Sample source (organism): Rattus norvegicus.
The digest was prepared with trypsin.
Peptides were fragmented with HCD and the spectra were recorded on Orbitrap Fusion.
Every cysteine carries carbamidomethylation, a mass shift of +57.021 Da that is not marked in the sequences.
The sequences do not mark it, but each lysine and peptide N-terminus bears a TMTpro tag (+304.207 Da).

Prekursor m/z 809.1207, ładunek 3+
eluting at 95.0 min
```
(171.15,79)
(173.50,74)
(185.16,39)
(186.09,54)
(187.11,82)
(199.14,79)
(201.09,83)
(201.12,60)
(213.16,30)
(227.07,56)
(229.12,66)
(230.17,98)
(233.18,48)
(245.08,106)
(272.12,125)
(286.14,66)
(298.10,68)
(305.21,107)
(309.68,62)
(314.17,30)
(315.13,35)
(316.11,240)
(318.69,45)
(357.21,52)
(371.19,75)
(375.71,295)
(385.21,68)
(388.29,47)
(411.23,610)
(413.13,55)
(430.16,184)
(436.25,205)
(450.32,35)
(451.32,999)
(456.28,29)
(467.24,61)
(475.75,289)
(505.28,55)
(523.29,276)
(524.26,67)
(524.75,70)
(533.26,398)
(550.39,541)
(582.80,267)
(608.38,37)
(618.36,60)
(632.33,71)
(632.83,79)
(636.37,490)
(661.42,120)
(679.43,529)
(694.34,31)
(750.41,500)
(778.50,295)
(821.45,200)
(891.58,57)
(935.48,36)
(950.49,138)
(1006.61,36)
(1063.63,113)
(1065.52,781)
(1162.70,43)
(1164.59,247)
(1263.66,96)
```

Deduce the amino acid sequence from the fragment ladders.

Since the precursor at m/z 809.1207 has charge 3+, its neutral mass is 2424.340 Da.

Beginning at water plus a proton (19.018), read the y ions from the C-terminus:
y1 451.32: +432.30 = K(+304.21)
y2 550.39: +99.07 = V
y3 679.43: +129.04 = E
y4 778.50: +99.07 = V
y5 891.58: +113.08 = L/I
y6 1006.61: +115.03 = D
y7 1063.63: +57.02 = G
y8 1162.70: +99.07 = V
From the last y ion up to MH+: 1262.65 = unidentified residues

Take a proton (1.007) as the start and read the b series from the N-terminus:
b1 436.25: +435.24 = M with the terminal +304.21
b2 523.29: +87.04 = S
b3 636.37: +113.08 = L/I
b4 750.41: +114.04 = N
b5 821.45: +71.04 = A
b6 950.49: +129.04 = E
b7 1065.52: +115.03 = D
b8 1164.59: +99.07 = V
b9 1263.66: +99.07 = V

Sequence matched: MSINAEDVVVGDLVEVK (theoretical mass 2424.343 Da). The mass differences alone cannot distinguish L from I.

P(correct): 0.99
Matched peaks: 451.32 y1; 550.39 y2; 679.43 y3; 778.50 y4; 891.58 y5; 1006.61 y6; 1063.63 y7; 1162.70 y8; 436.25 b1; 523.29 b2; 636.37 b3; 750.41 b4; 821.45 b5; 950.49 b6; 1065.52 b7; 1164.59 b8; 1263.66 b9; 661.42 y3-18; 505.28 b2-18; 618.36 b3-18; 608.38 a3; 171.15 internal VV-28; 185.16 internal LV-28; 186.09 internal NA; 199.14 internal VV; 201.09 internal AE; 201.12 internal SI; 213.16 internal LV; 227.07 internal ED-18; 229.12 internal DL; 245.08 internal ED; 272.12 internal VGD; 286.14 internal GDL; 298.10 internal AED-18; 314.17 internal DVV; 315.13 internal NAE; 316.11 internal AED; 371.19 internal VVGD; 385.21 internal VGDL; 430.16 internal NAED; 305.21 whole tag